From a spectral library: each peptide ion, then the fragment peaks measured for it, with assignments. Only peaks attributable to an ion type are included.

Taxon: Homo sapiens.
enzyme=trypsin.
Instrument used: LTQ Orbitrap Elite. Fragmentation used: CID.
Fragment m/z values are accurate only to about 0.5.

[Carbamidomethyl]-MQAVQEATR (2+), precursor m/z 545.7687
* 161.0 (19) (a1)
* 175.1 (21) (y1)
* 276.3 (19) (y2)
* 317.1 (60) (b2)
* 347.2 (20) (y3)
* 388.1 (54) (b3)
* 389.1 (10) (b3+i)
* 476.2 (24) (y4)
* 477.3 (8) (y4+i)
* 487.2 (36) (b4)
* 488.2 (13) (b4+i)
* 604.2 (57) (y5)
* 703.3 (50) (y6)
* 704.5 (15) (y6+i)
* 744.4 (12) (b6)
* 774.4 (100) (y7)
* 775.4 (30) (y7+i)
* 815.4 (9) (b7)
Match confidence: 90%